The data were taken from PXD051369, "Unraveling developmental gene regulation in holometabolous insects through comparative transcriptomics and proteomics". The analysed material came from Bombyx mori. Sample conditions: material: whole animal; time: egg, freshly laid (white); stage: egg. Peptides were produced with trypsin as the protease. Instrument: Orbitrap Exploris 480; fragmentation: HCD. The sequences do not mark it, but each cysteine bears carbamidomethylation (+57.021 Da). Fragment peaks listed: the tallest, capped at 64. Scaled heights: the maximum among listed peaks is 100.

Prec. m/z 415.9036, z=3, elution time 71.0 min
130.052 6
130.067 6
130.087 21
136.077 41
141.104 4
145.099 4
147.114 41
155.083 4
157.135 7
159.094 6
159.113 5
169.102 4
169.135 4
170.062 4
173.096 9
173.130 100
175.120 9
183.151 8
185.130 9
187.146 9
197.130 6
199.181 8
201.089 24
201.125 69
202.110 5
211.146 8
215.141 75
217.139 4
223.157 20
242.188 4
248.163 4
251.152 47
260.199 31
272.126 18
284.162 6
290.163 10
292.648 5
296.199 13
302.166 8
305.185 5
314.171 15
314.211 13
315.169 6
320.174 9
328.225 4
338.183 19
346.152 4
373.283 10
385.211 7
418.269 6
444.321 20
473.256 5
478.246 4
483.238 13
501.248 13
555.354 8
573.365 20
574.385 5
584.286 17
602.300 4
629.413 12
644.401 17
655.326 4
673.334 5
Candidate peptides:
1. HLSYTAEALLK: 99%
Mods: none; Molecular formula: C57H92N14O17; Theoretical neutral mass: 1244.6765 Da; Mass error: +10.0 ppm; Explained intensity: 69%; Bond coverage: 9 of 10; Precursor neutral mass: 1244.689 Da
Annotation: 173.130 [LS-CO internal]; 201.125 [LS internal]; 251.152 [b2]; 147.114 [y1]; 136.077 [immonium Y]; 260.199 [y2]; 201.089 [AE internal]; 130.087 [y1-NH3]; 223.157 [a2]; 573.365 [y5]; 444.321 [y4]; 338.183 [b3]; 272.126 [AEA internal]; 644.401 [y6]; 584.286 [b5-H2O]; 314.171 [EAL internal]; 501.248 [b4]; 483.238 [b4-H2O]; 373.283 [y3]; 187.146 [y3++]; 320.174 [b3-H2O]; 185.130 [AL internal]; 555.354 [y5-H2O]; 157.135 [AL-CO internal]; 385.211 [AEAL internal]; 673.334 [b6]; 292.648 [b5-H2O++]; 473.256 [a4]; 655.326 [b6-H2O]; 602.300 [b5]; 242.188 [y2-H2O]